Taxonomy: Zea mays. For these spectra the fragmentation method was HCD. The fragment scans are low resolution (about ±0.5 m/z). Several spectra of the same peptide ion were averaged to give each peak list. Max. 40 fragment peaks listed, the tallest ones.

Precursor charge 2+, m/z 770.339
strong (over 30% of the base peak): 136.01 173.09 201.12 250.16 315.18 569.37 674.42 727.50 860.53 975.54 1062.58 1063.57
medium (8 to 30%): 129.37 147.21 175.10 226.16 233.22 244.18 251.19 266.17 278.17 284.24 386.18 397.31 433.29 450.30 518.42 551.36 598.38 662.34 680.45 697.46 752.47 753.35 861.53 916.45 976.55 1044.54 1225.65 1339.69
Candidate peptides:
1. AENYSDYQGDLHK	99%
Modifications: none | Chemical formula: C66H94N18O25 | Theoretical neutral mass: 1538.6638 Da | Share of listed intensity explained: 68% | Stretches of unproven order: A1-E2, G9-D10
Peak labels:
147.21  y1
284.24  y2
397.31  y3
569.37  y5
697.46  y6
860.53  y7
975.54  y8
1062.58  y9
1225.65  y10
1339.69  y11
201.12  b2
315.18  b3
266.17  y2-H2O
551.36  y5-H2O
1044.54  y9-H2O
662.34  b6-H2O
173.09  a2
450.30  a4
680.45  y6-NH3 or b6
136.01  immonium Y
861.53  y7 13C
976.55  y8 13C
1063.57  y9 13C